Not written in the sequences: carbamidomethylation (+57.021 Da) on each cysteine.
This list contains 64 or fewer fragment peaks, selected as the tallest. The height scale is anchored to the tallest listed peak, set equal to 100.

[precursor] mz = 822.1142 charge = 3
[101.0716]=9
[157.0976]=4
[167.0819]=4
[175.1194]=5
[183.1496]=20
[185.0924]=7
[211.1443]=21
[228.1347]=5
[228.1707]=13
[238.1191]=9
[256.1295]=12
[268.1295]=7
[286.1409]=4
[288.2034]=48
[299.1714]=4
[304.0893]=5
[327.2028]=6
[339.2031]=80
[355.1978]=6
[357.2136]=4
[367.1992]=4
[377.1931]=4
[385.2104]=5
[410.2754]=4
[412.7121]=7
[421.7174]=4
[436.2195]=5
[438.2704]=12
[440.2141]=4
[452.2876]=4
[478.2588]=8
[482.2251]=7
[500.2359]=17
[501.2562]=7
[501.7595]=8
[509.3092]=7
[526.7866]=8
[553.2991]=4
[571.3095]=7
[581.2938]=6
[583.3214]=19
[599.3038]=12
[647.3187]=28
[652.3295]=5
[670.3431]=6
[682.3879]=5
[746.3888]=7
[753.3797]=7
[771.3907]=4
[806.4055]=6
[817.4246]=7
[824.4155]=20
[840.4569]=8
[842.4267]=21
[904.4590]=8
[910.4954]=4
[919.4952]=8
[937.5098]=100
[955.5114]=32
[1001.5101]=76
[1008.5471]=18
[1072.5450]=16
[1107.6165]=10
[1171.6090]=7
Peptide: PSTVDVATALPLQVAPSAVPM[Oxidation]DLR, secure, 98%
Mods: oxidation on M21
Taxon: Homo sapiens
Peptide ends: one end was not made by the enzyme
Order not fixed by the main ion series: P1-S2, P11-Q13, P20-D22
Peak annotations: 175.12 (y1), 288.20 (y2), 647.32 (y5), 746.39 (y6), 817.42 (y7), 904.46 (y8), 1001.51 (y9), 501.26 (y9^2+), 1072.55 (y10), 1171.61 (y11), 185.09 (b2), 286.14 (b3), 385.21 (b4), 500.24 (b5), 599.30 (b6), 670.34 (b7), 771.39 (b8), 842.43 (b9), 955.51 (b10), 583.32 (y5-64), 682.39 (y6-64), 840.46 (y8-64), 937.51 (y9-64), 1008.55 (y10-64), 1107.62 (y11-64), 167.08 (b2-18), 268.13 (b3-18), 367.20 (b4-18), 482.23 (b5-18), 581.29 (b6-18), 652.33 (b7-18), 753.38 (b8-18), 824.42 (b9-18), 157.10 (a2), 357.21 (a4), 571.31 (a6), 183.15 (internal-LP-28), 211.14 (internal-LP), 228.13 (internal-QV), 238.12 (internal-APS-18), 256.13 (internal-APS), 299.17 (internal-QVA), 339.20 (internal-PLQ), 355.20 (internal-VAPS), 438.27 (internal-PLQV), 452.29 (internal-LPLQ), 509.31 (internal-PLQVA), 101.07 (imm. Q), 501.76 (y9^2+ M+1)

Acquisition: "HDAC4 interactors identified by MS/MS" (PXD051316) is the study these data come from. Species: Homo sapiens. Conditions of this sample: strain: SK-LMS-1; material: cell lysate; genotype: HDAC4-GFP expression; treatment: HDAC4-GFP pull-down (GFP-Trap beads); extract: immunoprecipitate, in-gel trypsin digest; method: nano LC-MS/MS, Top20 data-dependent acquisition. enzyme=trypsin. Fragment ions were generated by HCD.